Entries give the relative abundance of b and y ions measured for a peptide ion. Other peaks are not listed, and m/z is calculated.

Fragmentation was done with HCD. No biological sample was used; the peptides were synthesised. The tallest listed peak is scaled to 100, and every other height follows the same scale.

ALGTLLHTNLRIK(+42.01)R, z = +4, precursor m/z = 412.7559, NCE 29
175.119; 5 = y(1)
185.128; 9 = b(2)
360.553; 17 = y(8) 3+
398.247; 9 = y(9) 3+
421.272; 3 = y(6) 2+
435.942; 11 = y(10) 3+
469.625; 8 = y(11) 3+
471.796; 33 = y(7) 2+
488.632; 32 = y(12) 3+
526.326; 3 = y(13) 3+
540.325; 100 = y(8) 2+
596.867; 76 = y(9) 2+
653.409; 38 = y(10) 2+
703.933; 4 = y(11) 2+
732.444; 8 = y(12) 2+

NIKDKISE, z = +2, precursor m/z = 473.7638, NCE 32
148.060; 25 = y(1)
228.134; 15 = b(2)
235.092; 58 = y(2)
356.721; 3 = b(6) 2+
360.200; 19 = y(6) 2+
400.237; 5 = b(7) 2+
416.742; 15 = y(7) 2+
471.256; 7 = b(4)
476.271; 7 = y(4)
591.298; 26 = y(5)
599.351; 13 = b(5)
712.435; 10 = b(6)
719.393; 100 = y(6)
832.477; 3 = y(7)

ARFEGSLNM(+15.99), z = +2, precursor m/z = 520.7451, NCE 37
166.053; 100 = y(1)
228.146; 15 = b(2)
280.096; 29 = y(2)
375.214; 5 = b(3)
393.180; 2 = y(3)
504.257; 28 = b(4)
561.278; 19 = b(5)
648.310; 87 = b(6)
761.394; 38 = b(7)
875.437; 47 = b(8)

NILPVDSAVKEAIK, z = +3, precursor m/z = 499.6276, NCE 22
147.113; 1 = y(1)
228.134; 23 = b(2)
341.218; 8 = b(3)
530.306; 1 = y(10) 2+
578.832; 74 = y(11) 2+
635.374; 100 = y(12) 2+
691.916; 2 = y(13) 2+
960.536; 1 = y(9)

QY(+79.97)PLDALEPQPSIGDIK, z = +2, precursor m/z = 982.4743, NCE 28
147.113; 3 = y(1)
260.197; 12 = y(2)
372.096; 29 = b(2)
432.245; 13 = y(4)
545.329; 4 = y(5)
697.259; 4 = b(5)
729.414; 43 = y(7)
768.296; 7 = b(6)
796.930; 16 = y(15) 2+
881.380; 6 = b(7)
954.525; 100 = y(9)
1010.423; 11 = b(8)
1083.568; 26 = y(10)
1196.652; 19 = y(11)
1267.689; 22 = y(12)
1382.716; 12 = y(13)
1592.853; 29 = y(15)

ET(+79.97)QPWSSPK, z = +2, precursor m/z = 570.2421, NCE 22
147.113; 2 = y(1)
244.166; 24 = y(2)
311.064; 5 = b(2)
331.198; 18 = y(3)
351.184; 8 = y(6) 2+
415.214; 2 = y(7) 2+
418.230; 22 = y(4)
439.122; 4 = b(3)
604.309; 7 = y(5)
701.362; 100 = y(6)
829.420; 7 = y(7)
896.319; 2 = b(7)

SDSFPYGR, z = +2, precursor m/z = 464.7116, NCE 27
175.119; 2 = y(1)
203.066; 20 = b(2)
232.140; 1 = y(2)
246.632; 14 = y(4) 2+
290.098; 16 = b(3)
320.166; 2 = y(5) 2+
395.204; 4 = y(3)
492.257; 100 = y(4)
639.325; 13 = y(5)
726.357; 29 = y(6)
841.384; 2 = y(7)

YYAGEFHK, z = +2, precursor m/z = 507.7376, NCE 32
147.113; 3 = y(1)
284.172; 27 = y(2)
327.134; 17 = b(2)
344.674; 2 = y(6) 2+
398.171; 1 = b(3)
426.206; 4 = y(7) 2+
431.240; 14 = y(3)
617.304; 25 = y(5)
688.341; 100 = y(6)
851.405; 29 = y(7)

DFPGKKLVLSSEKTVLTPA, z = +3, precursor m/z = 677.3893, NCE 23
187.108; 97 = y(2)
263.103; 3 = b(2)
288.155; 10 = y(3)
815.464; 3 = b(15) 2+
872.006; 13 = b(16) 2+
884.533; 5 = y(17) 2+
885.519; 3 = b(8)
922.530; 100 = b(17) 2+

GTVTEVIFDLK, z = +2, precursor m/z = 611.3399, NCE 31
147.113; 12 = y(1)
159.076; 19 = b(2)
258.145; 8 = b(3)
260.197; 34 = y(2)
359.193; 13 = b(4)
375.224; 20 = y(3)
482.771; 4 = y(8) 2+
488.235; 4 = b(5)
522.292; 41 = y(4)
635.376; 46 = y(5)
734.445; 55 = y(6)
863.487; 54 = y(7)
964.535; 100 = y(8)
1063.603; 15 = y(9)

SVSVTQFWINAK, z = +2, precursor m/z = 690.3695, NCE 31
147.113; 9 = y(1)
187.108; 90 = b(2)
218.150; 13 = y(2)
274.140; 45 = b(3)
332.193; 57 = y(3)
373.208; 4 = b(4)
445.277; 44 = y(4)
474.256; 6 = b(5)
504.269; 7 = y(8) 2+
631.356; 49 = y(5)
778.425; 65 = y(6)
906.483; 30 = y(7)
1007.531; 100 = y(8)
1106.599; 17 = y(9)
1193.631; 69 = y(10)

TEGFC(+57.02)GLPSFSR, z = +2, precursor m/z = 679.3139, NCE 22
175.119; 2 = y(1)
231.098; 22 = b(2)
262.151; 5 = y(2)
288.119; 12 = b(3)
409.219; 2 = y(3)
435.187; 12 = b(4)
462.224; 8 = y(8) 2+
496.251; 3 = y(4)
535.758; 4 = y(9) 2+
564.269; 12 = y(10) 2+
593.304; 100 = y(5)
595.218; 7 = b(5)
628.790; 4 = y(11) 2+
706.388; 6 = y(6)
763.410; 36 = y(7)
765.324; 23 = b(7)
862.376; 1 = b(8)
923.440; 40 = y(8)
1070.509; 5 = y(9)
1096.477; 2 = b(10)
1127.530; 31 = y(10)

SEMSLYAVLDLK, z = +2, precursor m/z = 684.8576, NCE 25
147.113; 5 = y(1)
217.082; 74 = b(2)
260.197; 12 = y(2)
348.122; 15 = b(3)
375.224; 15 = y(3)
435.154; 14 = b(4)
488.308; 18 = y(4)
548.238; 8 = b(5)
576.820; 16 = y(10) 2+
587.376; 15 = y(5)
658.413; 46 = y(6)
711.302; 4 = b(6)
782.339; 2 = b(7)
821.477; 100 = y(7)
881.407; 2 = b(8)
934.561; 35 = y(8)
1021.593; 76 = y(9)
1152.633; 64 = y(10)